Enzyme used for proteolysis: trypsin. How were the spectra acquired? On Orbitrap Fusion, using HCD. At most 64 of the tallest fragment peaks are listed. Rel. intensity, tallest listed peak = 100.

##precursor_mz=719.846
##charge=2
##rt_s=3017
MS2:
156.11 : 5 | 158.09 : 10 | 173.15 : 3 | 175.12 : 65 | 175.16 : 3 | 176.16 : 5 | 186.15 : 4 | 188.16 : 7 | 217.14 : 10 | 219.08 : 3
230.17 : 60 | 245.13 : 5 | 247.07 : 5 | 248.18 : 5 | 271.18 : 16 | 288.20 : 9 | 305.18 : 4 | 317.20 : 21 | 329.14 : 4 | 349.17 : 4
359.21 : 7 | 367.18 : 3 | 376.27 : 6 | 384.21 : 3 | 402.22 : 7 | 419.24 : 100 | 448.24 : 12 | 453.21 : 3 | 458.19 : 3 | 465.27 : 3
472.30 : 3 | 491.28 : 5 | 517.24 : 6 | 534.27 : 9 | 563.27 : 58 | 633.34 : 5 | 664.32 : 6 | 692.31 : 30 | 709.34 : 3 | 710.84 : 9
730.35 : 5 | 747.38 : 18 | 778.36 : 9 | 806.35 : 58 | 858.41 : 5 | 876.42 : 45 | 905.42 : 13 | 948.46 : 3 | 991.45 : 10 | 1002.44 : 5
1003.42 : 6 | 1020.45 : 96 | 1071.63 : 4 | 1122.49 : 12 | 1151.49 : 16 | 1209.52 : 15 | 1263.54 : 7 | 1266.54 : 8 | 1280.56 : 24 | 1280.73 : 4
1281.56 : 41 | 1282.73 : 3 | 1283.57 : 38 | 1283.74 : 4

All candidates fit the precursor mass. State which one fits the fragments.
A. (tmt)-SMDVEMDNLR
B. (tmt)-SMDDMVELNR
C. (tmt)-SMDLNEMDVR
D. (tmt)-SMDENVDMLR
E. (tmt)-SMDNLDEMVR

D fits best.

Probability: 99%
Peaks accounted for: 158.09 = y1-NH3 | 175.12 = y1 | 217.14 = ML-CO internal | 219.08 = MD-CO internal | 230.17 = whole tag | 245.13 = ML internal | 247.07 = MD internal | 271.18 = y2-NH3 | 288.20 = y2 | 317.20 = b1 | 329.14 = NVD internal | 402.22 = y3-NH3 | 419.24 = y3 | 448.24 = b2 | 458.19 = DENV internal | 517.24 = y4-NH3 | 534.27 = y4 | 563.27 = b3 | 633.34 = y5 | 664.32 = a4 | 692.31 = b4 | 710.84 = precursor-H2O++ | 730.35 = y6-NH3 | 747.38 = y6 | 778.36 = a5 | 806.35 = b5 | 858.41 = y7-H2O | 876.42 = y7 | 905.42 = b6 | 991.45 = y8 | 1002.44 = b7-H2O | 1003.42 = b7-NH3 | 1020.45 = b7 | 1122.49 = y9 | 1151.49 = b8